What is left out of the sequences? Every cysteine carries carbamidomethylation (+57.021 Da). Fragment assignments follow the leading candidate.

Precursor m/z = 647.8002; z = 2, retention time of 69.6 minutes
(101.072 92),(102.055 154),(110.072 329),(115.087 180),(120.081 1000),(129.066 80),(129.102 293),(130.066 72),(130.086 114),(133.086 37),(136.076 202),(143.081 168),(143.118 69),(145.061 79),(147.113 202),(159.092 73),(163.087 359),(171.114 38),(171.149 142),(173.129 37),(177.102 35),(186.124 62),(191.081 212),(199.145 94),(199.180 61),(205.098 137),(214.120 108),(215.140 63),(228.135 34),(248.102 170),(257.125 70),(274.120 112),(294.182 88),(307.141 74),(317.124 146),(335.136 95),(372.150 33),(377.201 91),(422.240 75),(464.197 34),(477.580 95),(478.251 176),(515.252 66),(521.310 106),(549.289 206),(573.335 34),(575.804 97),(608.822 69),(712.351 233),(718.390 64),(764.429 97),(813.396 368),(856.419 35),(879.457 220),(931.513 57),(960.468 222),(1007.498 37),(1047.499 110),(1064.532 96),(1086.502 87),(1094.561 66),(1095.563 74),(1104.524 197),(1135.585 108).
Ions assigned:
147.11: y1
377.20: y3
478.25: y4
549.29: y5
712.35: y6
813.40: y7
960.47: y8
1047.50: y9
1104.52: y10
191.08: b1
248.10: b2
335.14: b3
129.10: y1-H2O
130.09: y1-NH3
515.25: y9-H2O++
1086.50: y10-H2O
317.12: b3-H2O
464.20: b4-H2O
163.09: a1
307.14: a3
145.06: int GS
102.06: imm E
120.08: imm F
136.08: imm Y
Call: [+43.0058]-FGSFTYATTEK
Match confidence: 0.99
Precursor mass error: -1.5 ppm | Intensity explained: 58% | Bonds covered: 9 of 10 | Taxon: Homo sapiens | Order not shown by the fragments: T9-E10

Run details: Organism: Homo sapiens. Sample conditions: strain: U2OS; treatment: untreated; time: 0 h; extract: His10-SUMO-2 conjugate purification (denaturing). Protein cleavage by trypsin. The fragmentation method was HCD.